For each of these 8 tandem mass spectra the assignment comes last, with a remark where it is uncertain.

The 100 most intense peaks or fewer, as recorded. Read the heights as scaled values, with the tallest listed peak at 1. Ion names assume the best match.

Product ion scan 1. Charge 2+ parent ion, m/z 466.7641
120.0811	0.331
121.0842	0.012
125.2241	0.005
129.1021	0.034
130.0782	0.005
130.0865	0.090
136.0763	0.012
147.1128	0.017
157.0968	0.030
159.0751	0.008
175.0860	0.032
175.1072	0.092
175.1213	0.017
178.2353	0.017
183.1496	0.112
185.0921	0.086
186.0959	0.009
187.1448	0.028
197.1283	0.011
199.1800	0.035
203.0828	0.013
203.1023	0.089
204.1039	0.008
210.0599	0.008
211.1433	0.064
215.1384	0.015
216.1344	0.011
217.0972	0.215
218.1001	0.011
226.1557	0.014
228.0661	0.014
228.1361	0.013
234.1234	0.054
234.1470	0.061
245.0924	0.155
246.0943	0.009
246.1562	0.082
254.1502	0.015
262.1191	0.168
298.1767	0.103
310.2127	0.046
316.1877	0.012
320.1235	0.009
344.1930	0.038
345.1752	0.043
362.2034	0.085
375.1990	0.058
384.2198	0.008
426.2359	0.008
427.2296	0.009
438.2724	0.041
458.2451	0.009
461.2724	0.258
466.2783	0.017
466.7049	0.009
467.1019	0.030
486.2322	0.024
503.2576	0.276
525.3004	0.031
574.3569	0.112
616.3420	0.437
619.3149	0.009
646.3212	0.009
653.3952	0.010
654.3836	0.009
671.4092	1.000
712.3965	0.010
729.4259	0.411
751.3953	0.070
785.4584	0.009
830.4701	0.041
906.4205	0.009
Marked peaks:
y1 +K 147.1128
y2 +S 234.1470
y3 +Q 362.2034
y4 +V 461.2724
y5 +I 574.3569
y6 +P 671.4092
y7 +N 785.4584
b2 +FN 262.1191
y1-H2O 129.1021
y1-NH3 130.0865
y2-H2O 216.1344
y3-H2O 344.1930
y3-NH3 345.1752
y6-H2O 653.3952
y6-NH3 654.3836
b2-NH3 245.0924
a2 234.1234
int. PI-CO 183.1496
int. PI 211.1433
int. VQ 228.1361
int. PIV 310.2127
int. PIVQ 438.2724
int. PIVQS 525.3004
immonium F 120.0811
immonium F iso1 121.0842
b2-NH3 iso1 246.0943
Sequence: FNPIVQSK
Confidence: high, 99%
Other possibilities: none
Theoretical neutral mass: 931.5127 Da | Error: +1.0 ppm

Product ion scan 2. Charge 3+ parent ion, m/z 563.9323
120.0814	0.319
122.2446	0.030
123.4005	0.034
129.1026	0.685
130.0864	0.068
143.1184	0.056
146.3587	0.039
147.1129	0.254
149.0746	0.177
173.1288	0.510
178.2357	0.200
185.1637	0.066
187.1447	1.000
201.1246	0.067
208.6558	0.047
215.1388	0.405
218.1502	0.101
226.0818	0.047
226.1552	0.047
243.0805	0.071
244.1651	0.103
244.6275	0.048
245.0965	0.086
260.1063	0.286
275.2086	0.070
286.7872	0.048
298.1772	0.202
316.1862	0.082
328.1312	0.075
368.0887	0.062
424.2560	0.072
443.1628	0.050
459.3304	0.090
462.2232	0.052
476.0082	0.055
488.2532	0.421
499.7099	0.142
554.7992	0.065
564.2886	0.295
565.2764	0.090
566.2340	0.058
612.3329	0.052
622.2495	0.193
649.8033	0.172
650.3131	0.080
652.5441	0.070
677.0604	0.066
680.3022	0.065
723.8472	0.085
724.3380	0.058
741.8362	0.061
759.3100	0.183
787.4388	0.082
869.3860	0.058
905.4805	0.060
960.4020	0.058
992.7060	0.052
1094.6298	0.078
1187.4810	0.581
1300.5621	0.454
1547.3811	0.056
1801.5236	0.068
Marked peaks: no assignments
Sequence: not identified

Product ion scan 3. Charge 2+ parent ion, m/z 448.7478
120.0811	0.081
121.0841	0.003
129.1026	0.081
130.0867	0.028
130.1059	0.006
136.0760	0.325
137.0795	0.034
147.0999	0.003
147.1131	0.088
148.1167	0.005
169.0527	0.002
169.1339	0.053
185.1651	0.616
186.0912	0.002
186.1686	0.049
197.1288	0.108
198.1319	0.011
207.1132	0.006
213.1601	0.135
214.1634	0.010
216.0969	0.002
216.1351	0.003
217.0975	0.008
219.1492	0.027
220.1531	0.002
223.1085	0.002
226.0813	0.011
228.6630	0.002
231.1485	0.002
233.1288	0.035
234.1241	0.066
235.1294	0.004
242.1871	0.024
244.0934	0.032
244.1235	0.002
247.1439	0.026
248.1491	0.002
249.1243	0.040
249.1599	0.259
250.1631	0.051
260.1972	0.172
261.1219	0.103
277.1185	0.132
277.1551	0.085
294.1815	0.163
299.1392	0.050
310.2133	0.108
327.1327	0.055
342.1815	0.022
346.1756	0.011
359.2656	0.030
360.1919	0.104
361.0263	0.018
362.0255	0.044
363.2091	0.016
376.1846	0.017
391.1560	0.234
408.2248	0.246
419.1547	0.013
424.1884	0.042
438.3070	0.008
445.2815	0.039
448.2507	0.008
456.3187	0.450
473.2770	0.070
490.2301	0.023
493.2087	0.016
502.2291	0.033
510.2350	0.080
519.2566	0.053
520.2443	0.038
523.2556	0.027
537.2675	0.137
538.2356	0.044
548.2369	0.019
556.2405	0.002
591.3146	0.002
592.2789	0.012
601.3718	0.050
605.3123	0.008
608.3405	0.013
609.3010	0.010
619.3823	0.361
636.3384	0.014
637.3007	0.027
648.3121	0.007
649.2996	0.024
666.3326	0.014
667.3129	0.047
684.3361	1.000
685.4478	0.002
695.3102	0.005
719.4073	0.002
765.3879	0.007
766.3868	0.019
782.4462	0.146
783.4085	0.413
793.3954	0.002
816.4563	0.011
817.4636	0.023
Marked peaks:
y1 +K 147.1131
y2 +F 294.1815
y3 +N 408.2248
y4 +E 537.2675
y5 +F 684.3361
y6 +V 783.4085
b2 +IV 213.1601
y1-H2O 129.1026
y1-NH3 130.0867
y2-NH3 277.1551
y4-H2O 519.2566
y4-NH3 520.2443
y5-NH3 667.3129
y6-H2O 765.3879
a2 185.1651
int. EN-CO 216.0969
int. VF-CO 219.1492
int. EN-H2O 226.0813
int. EN 244.0934
int. VF 247.1439
int. FE-CO 249.1243
int. FE 277.1185
int. VFE 376.1846
int. VFEN 490.2301
immonium F 120.0811
immonium F iso1 121.0841
y1-H2O iso1 130.1059
y1 iso1 148.1167
a2 iso1 186.1686
b2 iso1 214.1634
int. VF-CO iso1 220.1531
int. VF iso1 248.1491
Sequence: IVFENFK
Confidence: high, 98%
Other possibilities: none
Theoretical neutral mass: 895.4804 Da | Error: +0.8 ppm

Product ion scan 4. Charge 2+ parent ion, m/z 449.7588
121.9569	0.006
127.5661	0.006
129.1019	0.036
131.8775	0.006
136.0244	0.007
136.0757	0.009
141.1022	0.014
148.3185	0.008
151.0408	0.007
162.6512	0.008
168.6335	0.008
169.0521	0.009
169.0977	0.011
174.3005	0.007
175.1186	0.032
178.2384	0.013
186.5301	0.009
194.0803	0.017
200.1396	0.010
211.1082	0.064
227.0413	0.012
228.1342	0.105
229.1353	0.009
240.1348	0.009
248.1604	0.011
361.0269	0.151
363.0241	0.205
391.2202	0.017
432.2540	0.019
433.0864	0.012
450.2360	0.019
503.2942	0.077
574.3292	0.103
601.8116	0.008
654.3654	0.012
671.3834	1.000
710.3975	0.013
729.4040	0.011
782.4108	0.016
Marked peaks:
y1 +R 175.1186
y4 +SGL 432.2540
y5 +A 503.2942
y6 +A 574.3292
y7 +P 671.3834
b2 +VQ 228.1342
y8-NH3 782.4108
y8-H2O++ 391.2202
b2-NH3 211.1082
a2 200.1396
int. PA-CO 141.1022
int. PA 169.0977
int. PAA 240.1348
b2 iso1 229.1353
Sequence: VQPAASGLR
Confidence: fairly high, 95%
Other possibilities: none
Theoretical neutral mass: 897.5032 Da | Error: -0.2 ppm

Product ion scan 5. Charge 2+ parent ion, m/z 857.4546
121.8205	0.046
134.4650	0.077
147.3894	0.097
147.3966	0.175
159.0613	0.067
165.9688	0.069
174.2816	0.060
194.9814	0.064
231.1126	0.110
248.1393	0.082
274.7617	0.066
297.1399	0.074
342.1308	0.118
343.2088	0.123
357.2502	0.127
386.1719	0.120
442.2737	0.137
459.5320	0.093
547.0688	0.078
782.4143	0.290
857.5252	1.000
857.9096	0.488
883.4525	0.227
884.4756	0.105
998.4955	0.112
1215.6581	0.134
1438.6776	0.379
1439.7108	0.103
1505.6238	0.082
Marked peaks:
y3 +PIK 357.2502
y12 1215.6581
b3 +QEQ 386.1719
Sequence: QEQISTQSSGLPTPIK
Confidence: low, 55%
Other possibilities: anything else, low, 45%

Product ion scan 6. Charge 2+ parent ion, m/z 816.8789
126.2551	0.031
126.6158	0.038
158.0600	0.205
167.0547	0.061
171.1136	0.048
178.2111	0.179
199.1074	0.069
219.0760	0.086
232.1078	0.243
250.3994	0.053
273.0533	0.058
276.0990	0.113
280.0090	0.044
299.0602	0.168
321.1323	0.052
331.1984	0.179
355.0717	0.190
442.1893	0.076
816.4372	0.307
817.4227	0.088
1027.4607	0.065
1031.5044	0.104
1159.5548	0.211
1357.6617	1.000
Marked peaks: no assignments
Sequence: none found

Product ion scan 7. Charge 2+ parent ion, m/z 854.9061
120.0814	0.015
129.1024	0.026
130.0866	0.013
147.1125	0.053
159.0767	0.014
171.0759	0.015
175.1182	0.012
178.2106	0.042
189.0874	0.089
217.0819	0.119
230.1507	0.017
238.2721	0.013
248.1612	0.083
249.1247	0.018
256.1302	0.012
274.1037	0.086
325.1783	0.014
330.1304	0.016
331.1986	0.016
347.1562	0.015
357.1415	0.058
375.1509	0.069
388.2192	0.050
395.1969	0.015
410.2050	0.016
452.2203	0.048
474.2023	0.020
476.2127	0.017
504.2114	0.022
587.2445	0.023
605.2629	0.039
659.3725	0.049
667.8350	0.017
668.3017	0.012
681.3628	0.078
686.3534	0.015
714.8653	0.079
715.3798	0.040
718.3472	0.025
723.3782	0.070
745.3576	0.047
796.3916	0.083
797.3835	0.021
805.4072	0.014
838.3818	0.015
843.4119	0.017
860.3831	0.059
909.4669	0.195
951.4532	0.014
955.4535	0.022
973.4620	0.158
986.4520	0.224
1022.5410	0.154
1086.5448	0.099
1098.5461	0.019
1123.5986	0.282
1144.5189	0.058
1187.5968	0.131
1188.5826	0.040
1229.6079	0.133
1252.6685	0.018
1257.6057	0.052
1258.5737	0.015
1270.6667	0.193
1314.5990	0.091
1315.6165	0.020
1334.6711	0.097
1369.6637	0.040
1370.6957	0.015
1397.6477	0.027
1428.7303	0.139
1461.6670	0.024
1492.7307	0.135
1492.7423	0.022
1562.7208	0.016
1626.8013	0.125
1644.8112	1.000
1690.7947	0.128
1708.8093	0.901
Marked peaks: no assignments
Sequence: unknown

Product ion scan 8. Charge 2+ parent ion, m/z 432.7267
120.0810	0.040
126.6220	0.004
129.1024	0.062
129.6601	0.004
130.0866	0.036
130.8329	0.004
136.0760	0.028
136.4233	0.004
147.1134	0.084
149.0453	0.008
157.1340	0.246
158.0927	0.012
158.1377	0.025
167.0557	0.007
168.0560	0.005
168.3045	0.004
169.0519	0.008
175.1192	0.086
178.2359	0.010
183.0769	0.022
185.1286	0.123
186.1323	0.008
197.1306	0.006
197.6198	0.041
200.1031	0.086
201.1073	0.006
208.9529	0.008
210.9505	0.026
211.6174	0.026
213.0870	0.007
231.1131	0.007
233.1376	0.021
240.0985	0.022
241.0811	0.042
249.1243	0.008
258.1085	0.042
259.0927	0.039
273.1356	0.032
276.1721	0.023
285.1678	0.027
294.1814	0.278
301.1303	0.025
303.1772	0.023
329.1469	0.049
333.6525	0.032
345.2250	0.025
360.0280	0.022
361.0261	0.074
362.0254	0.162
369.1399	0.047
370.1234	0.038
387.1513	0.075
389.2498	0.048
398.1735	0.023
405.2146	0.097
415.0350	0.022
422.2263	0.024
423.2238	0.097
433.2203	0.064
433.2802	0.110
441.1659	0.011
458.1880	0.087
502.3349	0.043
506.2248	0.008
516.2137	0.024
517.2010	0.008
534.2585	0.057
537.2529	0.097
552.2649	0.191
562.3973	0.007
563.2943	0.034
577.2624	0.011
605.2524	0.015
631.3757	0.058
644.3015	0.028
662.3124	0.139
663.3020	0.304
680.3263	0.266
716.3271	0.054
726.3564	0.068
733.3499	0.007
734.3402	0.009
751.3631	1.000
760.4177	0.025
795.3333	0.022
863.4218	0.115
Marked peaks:
y1 +K 147.1134
y2 +F 294.1814
y3 +E 423.2238
y4 +E 552.2649
y5 +Q 680.3263
y6 +A 751.3631
b2 +IA 185.1286
y1-H2O 129.1024
y1-NH3 130.0866
y2-H2O 276.1721
y3-H2O 405.2146
y4-H2O 534.2585
y5-H2O 662.3124
y5-NH3 663.3020
y6-H2O 733.3499
y6-NH3 734.3402
a2 157.1340
int. AQ 200.1031
int. QE-H2O 240.0985
int. EE-H2O 241.0811
int. QE 258.1085
int. EE 259.0927
int. AQE 329.1469
int. QEE-H2O 369.1399
int. QEE 387.1513
int. AQEE 458.1880
immonium F 120.0810
a2 iso1 158.1377
b2 iso1 186.1323
int. AQ iso1 201.1073
Sequence: IAQEEFK
Confidence: high, 98%
Other possibilities: none
Theoretical neutral mass: 863.4389 Da | Error: -0.0 ppm

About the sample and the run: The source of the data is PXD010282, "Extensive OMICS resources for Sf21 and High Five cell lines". The study covers Spodoptera frugiperda and Trichoplusia ni. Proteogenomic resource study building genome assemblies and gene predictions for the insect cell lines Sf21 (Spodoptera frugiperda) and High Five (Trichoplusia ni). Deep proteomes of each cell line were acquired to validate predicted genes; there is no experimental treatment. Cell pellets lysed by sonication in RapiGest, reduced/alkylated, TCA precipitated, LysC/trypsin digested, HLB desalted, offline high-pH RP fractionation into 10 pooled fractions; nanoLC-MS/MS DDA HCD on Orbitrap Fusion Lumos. Protease: trypsin. Fragment m/z values are singly charged equivalents where a charge could be assigned, and as recorded otherwise.